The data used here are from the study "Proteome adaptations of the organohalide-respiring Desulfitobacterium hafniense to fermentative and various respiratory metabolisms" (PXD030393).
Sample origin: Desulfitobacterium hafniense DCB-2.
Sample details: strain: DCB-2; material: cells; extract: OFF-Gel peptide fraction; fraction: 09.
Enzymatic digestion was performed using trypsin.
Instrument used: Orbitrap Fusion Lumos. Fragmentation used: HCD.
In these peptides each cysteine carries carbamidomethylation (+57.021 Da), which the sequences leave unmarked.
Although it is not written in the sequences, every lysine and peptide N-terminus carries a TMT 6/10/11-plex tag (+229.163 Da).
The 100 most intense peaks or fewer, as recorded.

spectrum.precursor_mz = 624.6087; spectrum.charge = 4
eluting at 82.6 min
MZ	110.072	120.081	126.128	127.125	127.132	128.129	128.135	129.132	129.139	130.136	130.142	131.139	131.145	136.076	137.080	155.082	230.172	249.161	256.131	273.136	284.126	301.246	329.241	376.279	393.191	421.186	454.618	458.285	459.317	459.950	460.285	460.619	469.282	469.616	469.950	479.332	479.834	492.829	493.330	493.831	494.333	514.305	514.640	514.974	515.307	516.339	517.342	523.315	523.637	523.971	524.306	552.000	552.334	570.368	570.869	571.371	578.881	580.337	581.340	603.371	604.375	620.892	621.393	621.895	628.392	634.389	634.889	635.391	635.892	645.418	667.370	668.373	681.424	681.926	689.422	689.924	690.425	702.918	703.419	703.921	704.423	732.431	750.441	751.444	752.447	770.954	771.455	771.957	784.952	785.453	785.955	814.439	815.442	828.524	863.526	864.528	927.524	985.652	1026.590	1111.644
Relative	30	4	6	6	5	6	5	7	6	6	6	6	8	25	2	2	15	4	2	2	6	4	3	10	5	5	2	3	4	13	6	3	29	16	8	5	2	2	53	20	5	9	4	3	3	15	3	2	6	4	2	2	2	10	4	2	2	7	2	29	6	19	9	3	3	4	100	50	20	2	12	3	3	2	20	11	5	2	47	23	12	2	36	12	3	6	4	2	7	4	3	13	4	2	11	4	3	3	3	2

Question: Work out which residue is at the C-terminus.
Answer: K = lysine.

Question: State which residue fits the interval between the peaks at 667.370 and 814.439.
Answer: Observed difference: 147.069. Matching residue: phenylalanine (F). Residue mass: 147.068.

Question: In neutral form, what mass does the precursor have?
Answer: Neutral mass = 4 × (m/z − 1.00728) = 2494.406 Da.

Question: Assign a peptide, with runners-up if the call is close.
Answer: VEGLKPGEHYIFSGM(+15.99)K
Match confidence: 99%

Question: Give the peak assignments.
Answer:
ion	m/z
b8²⁺	634.889
b5²⁺	493.330
b8²⁺+i	635.391
b9²⁺	703.419
y5-CH4SO	750.441
H immonium	110.072
y4-CH4SO	603.371
b9³⁺	469.282
Y immonium	136.076
b9²⁺+i	703.921
b8²⁺+2i	635.892
b5²⁺+i	493.831
b9³⁺+i	469.616
tag ion	230.172
y3-CH4SO	516.339
y5	814.439
y4	667.370
y5-CH4SO+i	751.444
b9²⁺+2i	704.423
y6-CH4SO	863.526
y1	376.279
b7²⁺	570.368
b9³⁺+2i	469.950
reporter ion	131.145
reporter ion	129.132
b10²⁺	784.952
y3	580.337
reporter ion	131.139
b10³⁺	523.637
y4-CH4SO+i	604.375
reporter ion	130.136
internal PGE	284.126
reporter ion	130.142
reporter ion	128.129
reporter ion	127.125
reporter ion	129.139
reporter ion	126.128
internal PGEH	421.186
b5²⁺+2i	494.333
reporter ion	128.135
reporter ion	127.132
F immonium	120.081
y5+i	815.442
y2-CH4SO	459.317
b10²⁺+i	785.453
b7²⁺+i	570.869
y6-CH4SO+i	864.528
b10³⁺+i	523.971
a1	301.246
y6	927.524
y3-CH4SO+i	517.342
b2	458.285
y4+i	668.373
b4	628.392
b1	329.241
y7-CH4SO	1026.590
b5	985.652
b10²⁺+2i	785.955
y5-CH4SO+2i	752.447
b10³⁺+2i	524.306
internal PG	155.082
y2	523.315
Y immonium+i	137.080
y3+i	581.340
b7²⁺+2i	571.371